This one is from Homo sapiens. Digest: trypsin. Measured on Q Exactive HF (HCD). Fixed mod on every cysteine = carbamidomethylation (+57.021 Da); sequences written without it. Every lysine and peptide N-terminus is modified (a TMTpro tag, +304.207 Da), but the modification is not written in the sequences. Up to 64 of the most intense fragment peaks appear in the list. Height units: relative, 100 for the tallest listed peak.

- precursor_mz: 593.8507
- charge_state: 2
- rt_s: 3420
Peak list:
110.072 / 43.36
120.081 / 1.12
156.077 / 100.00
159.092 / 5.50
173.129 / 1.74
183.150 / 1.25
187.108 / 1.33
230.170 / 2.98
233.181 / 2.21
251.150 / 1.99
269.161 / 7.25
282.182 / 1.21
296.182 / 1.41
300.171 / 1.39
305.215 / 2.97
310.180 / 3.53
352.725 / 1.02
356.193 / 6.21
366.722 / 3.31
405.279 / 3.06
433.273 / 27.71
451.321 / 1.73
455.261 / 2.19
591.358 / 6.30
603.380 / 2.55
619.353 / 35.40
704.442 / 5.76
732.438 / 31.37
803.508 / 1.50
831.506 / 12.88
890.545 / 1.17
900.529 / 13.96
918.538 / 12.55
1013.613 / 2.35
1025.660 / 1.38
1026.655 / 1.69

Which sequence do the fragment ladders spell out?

Precursor m/z 593.8507, charge 2+, neutral mass 1185.687 Da.

y ions in order from the C-terminus, measured from water plus a proton (19.018):
y1 156.077: +137.059 = H
y2 269.161: +113.084 = L/I
y3 356.193: +87.032 = S
y4 455.261: +99.068 = V
MH+ - last y ion: 731.43 = a gap, not read here

Start at 1.007 (a proton) and follow the b series from the N-terminus:
b1 433.273: +432.266 = Q with the terminal +304.21
b2 619.353: +186.080 = W
b3 732.438: +113.085 = L/I
b4 831.506: +99.068 = V
b5 918.538: +87.032 = S
Remaining mass between the last b ion and MH+ - H2O: 250.15 = a gap that could be H + L/I

The peptide comes out as QWLVSIH, calculated mass 1185.683 Da. The masses do not tell L from I, so that choice is not read from the ladders.

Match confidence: very strong
Peak identities: 110.072 is imm. H | 156.077 is y1 | 159.092 is imm. W | 187.108 is VS internal | 251.150 is y2-H2O | 269.161 is y2 | 300.171 is WL internal | 305.215 is cleaved tag | 356.193 is y3 | 405.279 is a1 | 433.273 is b1 | 455.261 is y4 | 591.358 is a2 | 619.353 is b2 | 704.442 is a3 | 732.438 is b3 | 803.508 is a4 | 831.506 is b4 | 890.545 is a5 | 900.529 is b5-H2O | 918.538 is b5 | 1013.613 is b6-H2O